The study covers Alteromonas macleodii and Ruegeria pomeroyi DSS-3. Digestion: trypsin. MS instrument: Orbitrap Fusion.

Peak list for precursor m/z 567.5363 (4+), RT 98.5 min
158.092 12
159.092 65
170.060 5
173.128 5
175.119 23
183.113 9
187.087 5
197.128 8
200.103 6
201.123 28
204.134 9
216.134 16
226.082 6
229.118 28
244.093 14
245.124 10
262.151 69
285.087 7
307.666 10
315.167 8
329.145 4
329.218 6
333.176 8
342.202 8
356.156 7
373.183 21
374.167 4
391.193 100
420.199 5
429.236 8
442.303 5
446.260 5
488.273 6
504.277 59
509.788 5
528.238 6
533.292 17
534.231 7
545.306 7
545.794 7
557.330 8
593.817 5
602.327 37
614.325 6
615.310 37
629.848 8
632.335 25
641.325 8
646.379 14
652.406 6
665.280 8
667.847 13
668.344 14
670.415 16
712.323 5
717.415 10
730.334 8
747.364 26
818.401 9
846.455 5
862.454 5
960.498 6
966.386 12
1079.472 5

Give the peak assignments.
158.09 (y1-NH3), 159.09 (W immonium), 175.12 (y1), 201.12 (a2), 216.13 (int(SK)), 229.12 (b2), 244.09 (int(DQ)), 245.12 (y2-NH3), 262.15 (y2), 307.67 (y5-H2O²⁺), 329.22 (int(LSK)), 342.20 (b3), 373.18 (y3-H2O), 374.17 (y3-NH3), 391.19 (y3), 420.20 (int(PNHA)), 429.24 (b4), 442.30 (int(LSKL)), 504.28 (y4), 509.79 (b9²⁺), 545.31 (b10²⁺), 557.33 (b5), 593.82 (b11-NH3²⁺), 602.33 (b11²⁺), 614.33 (y5-H2O), 615.31 (y5-NH3), 632.34 (y5), 652.41 (b6-H2O), 665.28 (int(PNHANM)), 667.85 (b12²⁺), 668.34 (b12²⁺ 13C), 670.42 (b6), 730.33 (y6-NH3), 747.36 (y6), 818.40 (b14²⁺)

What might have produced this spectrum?
LDLSKLPNHANMWDQIESR (secure)